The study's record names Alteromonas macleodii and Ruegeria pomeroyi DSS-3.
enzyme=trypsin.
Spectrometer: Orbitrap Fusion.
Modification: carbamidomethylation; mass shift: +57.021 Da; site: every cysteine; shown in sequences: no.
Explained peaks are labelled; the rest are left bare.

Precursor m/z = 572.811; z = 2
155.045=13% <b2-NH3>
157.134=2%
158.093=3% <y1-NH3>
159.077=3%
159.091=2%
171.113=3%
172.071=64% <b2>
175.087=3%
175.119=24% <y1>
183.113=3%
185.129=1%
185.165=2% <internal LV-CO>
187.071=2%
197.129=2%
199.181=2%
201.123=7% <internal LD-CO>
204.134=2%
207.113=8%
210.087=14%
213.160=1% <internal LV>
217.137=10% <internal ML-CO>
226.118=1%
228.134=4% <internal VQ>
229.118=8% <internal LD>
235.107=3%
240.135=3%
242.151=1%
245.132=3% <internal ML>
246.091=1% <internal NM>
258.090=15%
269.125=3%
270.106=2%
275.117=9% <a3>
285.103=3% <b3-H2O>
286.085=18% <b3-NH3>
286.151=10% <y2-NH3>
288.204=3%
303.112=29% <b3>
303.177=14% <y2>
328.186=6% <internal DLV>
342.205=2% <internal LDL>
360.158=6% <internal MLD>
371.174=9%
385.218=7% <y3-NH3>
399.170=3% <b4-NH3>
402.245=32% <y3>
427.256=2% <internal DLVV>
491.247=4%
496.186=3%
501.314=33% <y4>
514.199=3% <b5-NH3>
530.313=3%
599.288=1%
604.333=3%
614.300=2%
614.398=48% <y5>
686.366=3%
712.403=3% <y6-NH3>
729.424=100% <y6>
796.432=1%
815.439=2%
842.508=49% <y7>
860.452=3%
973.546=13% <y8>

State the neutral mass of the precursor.
In daltons, 1143.607, from (m/z − 1.00728) × 2.

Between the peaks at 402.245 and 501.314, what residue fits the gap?
A gap of 99.069 fits valine (V), residue mass 99.068.

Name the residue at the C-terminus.
R (arginine).

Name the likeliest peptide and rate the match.
GNMLDLVVQR
How sure: 99%

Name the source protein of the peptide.
Capsule biosynthesis protein (HW564_11775, A0A850LHR6, Ruegeria pomeroyi), residues 141 to 150; the same sequence is also encoded elsewhere (other genes: 1).

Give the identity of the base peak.
The ion observed at m/z 729.424 is y6. It represents the last 6 residues (DLVVQR), charge 1+.

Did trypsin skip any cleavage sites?
Count: 0.

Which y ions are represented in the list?
y1, y2, y3, y4, y5, y6, y7 and y8.